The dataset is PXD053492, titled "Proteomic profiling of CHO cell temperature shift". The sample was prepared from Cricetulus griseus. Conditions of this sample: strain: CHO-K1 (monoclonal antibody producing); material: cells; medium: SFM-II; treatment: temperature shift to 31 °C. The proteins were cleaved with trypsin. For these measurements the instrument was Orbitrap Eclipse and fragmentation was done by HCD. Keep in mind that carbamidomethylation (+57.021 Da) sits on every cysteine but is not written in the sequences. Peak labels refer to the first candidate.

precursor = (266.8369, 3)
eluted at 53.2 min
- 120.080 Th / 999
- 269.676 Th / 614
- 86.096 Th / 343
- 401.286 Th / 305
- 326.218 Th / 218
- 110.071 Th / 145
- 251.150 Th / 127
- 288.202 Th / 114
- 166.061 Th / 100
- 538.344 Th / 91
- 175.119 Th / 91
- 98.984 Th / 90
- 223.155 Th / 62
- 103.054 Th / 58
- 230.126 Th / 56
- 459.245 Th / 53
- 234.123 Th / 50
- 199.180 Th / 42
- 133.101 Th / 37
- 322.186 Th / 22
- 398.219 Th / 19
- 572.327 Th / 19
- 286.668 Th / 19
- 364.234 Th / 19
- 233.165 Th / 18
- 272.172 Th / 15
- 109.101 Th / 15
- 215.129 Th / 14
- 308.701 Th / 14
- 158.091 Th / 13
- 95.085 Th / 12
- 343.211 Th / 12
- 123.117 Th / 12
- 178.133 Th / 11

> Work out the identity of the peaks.
175.119 = y(1) +R | 288.202 = y(2) +L | 401.286 = y(3) +I | 398.219 = b(4) | 158.091 = y(1)-NH3 | 86.096 = immonium L/I

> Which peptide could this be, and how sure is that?
(ac)-RAAGILR
Confidence: probable, 85%
Could also be: -

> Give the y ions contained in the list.
y1, y2 and y3.

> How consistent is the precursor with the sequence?
Since the calculated m/z is 266.8363, the error works out to +2.1 ppm.